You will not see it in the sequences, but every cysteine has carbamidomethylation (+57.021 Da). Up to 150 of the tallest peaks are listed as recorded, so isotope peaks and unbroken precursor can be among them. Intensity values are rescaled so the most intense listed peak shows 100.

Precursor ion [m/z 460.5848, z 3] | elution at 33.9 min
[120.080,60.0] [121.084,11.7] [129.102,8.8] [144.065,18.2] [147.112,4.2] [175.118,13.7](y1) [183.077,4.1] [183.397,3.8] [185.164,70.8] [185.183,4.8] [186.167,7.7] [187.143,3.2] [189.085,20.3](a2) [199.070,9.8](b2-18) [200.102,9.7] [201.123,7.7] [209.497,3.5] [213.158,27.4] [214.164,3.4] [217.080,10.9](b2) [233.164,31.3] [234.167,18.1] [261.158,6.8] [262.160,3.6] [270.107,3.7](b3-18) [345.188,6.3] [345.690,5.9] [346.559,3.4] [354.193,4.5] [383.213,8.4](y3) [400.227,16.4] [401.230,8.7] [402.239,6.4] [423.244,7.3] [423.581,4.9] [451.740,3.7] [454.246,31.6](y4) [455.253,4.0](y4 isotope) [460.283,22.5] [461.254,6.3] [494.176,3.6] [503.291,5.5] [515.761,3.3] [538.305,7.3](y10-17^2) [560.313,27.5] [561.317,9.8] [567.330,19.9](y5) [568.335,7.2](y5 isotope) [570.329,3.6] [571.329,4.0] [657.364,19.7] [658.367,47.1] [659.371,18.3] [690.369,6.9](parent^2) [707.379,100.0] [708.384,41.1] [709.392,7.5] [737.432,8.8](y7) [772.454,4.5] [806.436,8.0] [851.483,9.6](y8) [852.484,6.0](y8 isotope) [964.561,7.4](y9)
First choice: DTAQLNGLIAAHR (confidence 99%)
Modified residues: none | Monoisotopic mass: 1378.7317 Da | Bonds covered: 8 of 12 | Protein match: Cadherin-related hmr-1 (hmr-1, Q967F4) | Protein's organism: Caenorhabditis elegans | Observed mass: 1378.733 Da | Order not fixed by the main ion series: D1-T2, A3-Q4, G7-L8, A11-H12

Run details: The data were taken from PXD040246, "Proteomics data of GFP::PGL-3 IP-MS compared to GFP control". The sample comes from Caenorhabditis elegans. Conditions of this sample: material: embryos; treatment: heat stress (26 °C); extract: GFP-Trap immunoprecipitation. Digested with trypsin. Mass spectrometer Orbitrap Exploris 480, fragmentation HCD.